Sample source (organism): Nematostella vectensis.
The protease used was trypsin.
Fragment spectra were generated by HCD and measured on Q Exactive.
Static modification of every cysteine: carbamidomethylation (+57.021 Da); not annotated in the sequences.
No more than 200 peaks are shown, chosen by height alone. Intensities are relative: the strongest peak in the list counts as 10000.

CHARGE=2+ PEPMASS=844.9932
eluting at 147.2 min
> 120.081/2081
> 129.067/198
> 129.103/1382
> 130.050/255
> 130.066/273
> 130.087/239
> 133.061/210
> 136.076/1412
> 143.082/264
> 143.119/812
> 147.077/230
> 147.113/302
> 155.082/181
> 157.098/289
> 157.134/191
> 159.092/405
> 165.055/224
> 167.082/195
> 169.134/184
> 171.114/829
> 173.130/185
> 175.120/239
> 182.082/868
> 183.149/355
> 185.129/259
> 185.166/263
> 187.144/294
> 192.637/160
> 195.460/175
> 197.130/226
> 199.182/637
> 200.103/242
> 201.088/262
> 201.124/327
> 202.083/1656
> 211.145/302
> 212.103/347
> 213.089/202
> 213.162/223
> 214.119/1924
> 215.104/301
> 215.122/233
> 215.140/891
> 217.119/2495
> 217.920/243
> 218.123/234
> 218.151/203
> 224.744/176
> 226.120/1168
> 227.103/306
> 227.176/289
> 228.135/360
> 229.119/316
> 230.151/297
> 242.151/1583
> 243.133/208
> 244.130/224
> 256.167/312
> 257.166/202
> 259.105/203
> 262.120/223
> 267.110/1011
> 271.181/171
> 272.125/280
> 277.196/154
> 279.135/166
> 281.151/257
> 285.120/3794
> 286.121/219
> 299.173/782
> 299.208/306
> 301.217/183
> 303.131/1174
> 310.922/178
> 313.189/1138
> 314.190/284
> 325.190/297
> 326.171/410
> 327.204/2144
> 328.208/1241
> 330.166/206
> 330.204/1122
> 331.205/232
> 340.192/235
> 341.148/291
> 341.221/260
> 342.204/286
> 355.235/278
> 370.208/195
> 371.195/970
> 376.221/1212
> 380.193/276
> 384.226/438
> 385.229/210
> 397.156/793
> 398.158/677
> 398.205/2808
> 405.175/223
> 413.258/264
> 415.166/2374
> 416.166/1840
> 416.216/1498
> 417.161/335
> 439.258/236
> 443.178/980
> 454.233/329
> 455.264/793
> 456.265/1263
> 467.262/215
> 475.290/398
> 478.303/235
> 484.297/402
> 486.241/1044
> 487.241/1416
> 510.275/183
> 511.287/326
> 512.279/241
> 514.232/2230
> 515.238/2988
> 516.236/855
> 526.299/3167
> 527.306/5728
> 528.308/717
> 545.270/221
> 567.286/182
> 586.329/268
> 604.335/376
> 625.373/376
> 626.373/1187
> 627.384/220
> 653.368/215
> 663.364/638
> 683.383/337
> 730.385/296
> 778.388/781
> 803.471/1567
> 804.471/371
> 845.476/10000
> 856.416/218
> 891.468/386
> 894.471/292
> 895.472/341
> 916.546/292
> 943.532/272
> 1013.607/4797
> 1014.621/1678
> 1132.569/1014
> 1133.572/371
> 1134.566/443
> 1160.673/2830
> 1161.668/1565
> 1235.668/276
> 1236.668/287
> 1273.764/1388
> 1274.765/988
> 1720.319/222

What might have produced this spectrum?
NSTIIFPLPIDFIAK [99%]

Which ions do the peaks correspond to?
1013.607	y9
285.120	b3-H2O
1160.673	y10
398.205	b4-H2O
120.081	imm. F
202.083	b2
803.471	y7
1161.668	y10 iso1
416.216	b4
1273.764	y11
129.103	y1-H2O
303.131	b3
1274.765	y11 iso1
455.264	int. FPLP
326.171	int. PID
475.290	int. TIIF
804.471	y7 iso1
201.124	y2-NH3
511.287	b5-H2O
147.113	y1
916.546	y8
586.329	int. PIDFI
512.279	b5-NH3
130.087	y1-NH3
439.258	int. LPID
478.303	y4
286.121	b3-H2O iso1
218.151	y2

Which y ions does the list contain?
y1, y2, y4, y7, y8, y9, y10 and y11.

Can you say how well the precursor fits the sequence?
The m/z calculates to 844.9847, so the error is +10.0 ppm.